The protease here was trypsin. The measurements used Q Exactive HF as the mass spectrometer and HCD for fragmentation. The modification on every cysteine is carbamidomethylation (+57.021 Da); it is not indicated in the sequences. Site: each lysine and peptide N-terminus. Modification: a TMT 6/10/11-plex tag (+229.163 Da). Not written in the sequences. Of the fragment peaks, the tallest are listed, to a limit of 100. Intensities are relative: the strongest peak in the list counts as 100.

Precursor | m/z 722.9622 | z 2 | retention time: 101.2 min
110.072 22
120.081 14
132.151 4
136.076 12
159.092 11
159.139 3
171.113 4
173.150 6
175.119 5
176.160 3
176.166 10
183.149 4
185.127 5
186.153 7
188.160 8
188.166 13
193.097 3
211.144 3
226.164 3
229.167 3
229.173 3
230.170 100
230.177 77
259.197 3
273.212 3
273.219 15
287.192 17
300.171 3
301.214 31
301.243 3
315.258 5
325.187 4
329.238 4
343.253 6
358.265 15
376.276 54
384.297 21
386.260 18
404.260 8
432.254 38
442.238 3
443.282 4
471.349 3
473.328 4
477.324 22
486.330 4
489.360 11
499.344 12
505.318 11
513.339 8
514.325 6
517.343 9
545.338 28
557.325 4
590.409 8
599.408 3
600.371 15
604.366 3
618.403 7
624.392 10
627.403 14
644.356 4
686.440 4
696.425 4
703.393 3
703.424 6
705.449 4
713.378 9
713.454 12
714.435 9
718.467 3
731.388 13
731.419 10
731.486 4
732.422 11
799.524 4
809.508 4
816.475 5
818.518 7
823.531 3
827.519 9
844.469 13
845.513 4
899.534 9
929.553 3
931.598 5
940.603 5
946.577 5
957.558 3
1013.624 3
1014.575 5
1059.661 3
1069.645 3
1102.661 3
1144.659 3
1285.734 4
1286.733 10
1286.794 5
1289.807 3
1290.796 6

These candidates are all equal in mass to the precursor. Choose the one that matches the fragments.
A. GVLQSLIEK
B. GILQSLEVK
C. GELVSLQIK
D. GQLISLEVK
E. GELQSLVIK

A, namely GVLQSLIEK. Number of matched b and y ions: 15 for A, 3 for B, 4 for C, 3 for D and 4 for E.

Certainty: 99%
Assignments: 376.276 is y1 | 505.318 is y2 | 618.403 is y3 | 731.486 is y4 | 818.518 is y5 | 946.577 is y6 | 1059.661 is y7 | 287.192 is b1 | 386.260 is b2 | 499.344 is b3 | 627.403 is b4 | 714.435 is b5 | 827.519 is b6 | 940.603 is b7 | 1069.645 is b8 | 929.553 is y6-NH3 | 696.425 is b5-H2O | 809.508 is b6-H2O | 259.197 is a1 | 358.265 is a2 | 471.349 is a3 | 599.408 is a4 | 686.440 is a5 | 799.524 is a6 | 230.170 is whole tag